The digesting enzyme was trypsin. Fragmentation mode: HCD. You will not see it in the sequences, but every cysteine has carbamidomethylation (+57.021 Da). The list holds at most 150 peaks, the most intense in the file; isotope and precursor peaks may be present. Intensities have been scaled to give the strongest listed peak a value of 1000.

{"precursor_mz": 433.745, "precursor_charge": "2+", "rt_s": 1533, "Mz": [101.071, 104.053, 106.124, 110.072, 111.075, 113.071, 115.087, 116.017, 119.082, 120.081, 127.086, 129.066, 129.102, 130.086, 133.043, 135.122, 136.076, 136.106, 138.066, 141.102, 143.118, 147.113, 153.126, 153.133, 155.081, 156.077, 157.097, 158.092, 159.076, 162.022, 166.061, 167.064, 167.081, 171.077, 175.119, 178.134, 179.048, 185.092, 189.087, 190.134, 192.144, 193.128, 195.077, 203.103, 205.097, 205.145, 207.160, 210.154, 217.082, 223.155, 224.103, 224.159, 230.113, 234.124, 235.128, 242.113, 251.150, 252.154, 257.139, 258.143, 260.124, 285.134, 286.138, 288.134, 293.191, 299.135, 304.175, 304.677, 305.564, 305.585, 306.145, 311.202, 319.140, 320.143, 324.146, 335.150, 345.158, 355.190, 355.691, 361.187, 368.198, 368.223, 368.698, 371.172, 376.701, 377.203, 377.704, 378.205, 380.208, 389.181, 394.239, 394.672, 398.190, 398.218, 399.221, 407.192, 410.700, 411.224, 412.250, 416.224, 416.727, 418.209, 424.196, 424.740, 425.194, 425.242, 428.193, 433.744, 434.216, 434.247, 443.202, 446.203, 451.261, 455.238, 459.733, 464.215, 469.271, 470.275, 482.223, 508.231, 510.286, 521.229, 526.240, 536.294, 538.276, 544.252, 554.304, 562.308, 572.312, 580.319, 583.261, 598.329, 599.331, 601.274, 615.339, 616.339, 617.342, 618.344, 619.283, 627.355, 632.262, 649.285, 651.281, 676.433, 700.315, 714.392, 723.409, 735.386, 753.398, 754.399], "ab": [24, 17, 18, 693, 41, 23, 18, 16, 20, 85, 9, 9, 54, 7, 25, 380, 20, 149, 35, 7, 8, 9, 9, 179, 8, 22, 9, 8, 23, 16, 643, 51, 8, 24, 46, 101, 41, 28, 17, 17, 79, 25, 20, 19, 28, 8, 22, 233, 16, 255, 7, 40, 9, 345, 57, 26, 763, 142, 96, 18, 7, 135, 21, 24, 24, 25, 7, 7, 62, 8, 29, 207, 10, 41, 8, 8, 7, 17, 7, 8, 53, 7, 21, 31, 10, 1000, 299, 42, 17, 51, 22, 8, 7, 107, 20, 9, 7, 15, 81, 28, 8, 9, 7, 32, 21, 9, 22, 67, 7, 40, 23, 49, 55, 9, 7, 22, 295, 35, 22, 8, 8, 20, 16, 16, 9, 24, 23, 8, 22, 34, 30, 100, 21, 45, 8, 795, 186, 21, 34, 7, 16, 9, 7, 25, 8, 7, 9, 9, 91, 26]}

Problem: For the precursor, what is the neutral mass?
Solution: 865.475 Da, obtained as 2 × (m/z − 1.00728).

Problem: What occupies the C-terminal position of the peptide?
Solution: K, lysine.

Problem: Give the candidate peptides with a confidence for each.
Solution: IHFGTTGK[Label:13C(6)] (99%)

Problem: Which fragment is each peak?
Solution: y7 2+ 377.203, y6 616.339, b2 251.150, H immonium 110.072, y1-H2O 135.122, y7 2+ isotope 377.704, y5 469.271, a2 223.155, y2 210.154, y3 311.202, y6 isotope 617.342, y1 153.133, y1-NH3 136.106, b2 isotope 252.154, internal-HF 285.134, b3 398.218, y6-H2O 598.329, internal-HF-CO 257.139, y7 753.398, F immonium 120.081, y4 412.250, y2-H2O 192.144, precursor 2+ 433.744, y5-H2O 451.261, y7-H2O 2+ 368.198, y7 2+ 2nd isotope 378.205, H immonium isotope 111.075, precursor 2+ isotope 434.247, a2 isotope 224.159, y5 isotope 470.275, precursor-H2O 2+ 424.740, internal-FGT 306.145, internal-FG 205.097, internal-TT-H2O 185.092, internal-GTT-H2O 242.113, y7 isotope 754.399, y2-NH3 193.128, internal-FGT-H2O 288.134, y3-H2O 293.191, internal-HFGT 443.202, internal-GT 159.076, y4-H2O 394.239, y6 2nd isotope 618.344, y6-H2O isotope 599.331, internal-HF isotope 286.138, y7-H2O 2+ isotope 368.698, b3 isotope 399.221, internal-TT 203.103, internal-HF-CO isotope 258.143, b3-H2O 380.208, b5-H2O 538.276, precursor-H2O 2+ isotope 425.242, internal-FGTT 407.192, y7-H2O 735.386, b4 455.238, internal-GTT 260.124

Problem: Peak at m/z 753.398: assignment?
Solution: The m/z 753.398 peak is y7, meaning the last 7 residues (HFGTTGK), charge 1+.

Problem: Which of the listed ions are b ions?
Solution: b2, b3 and b4.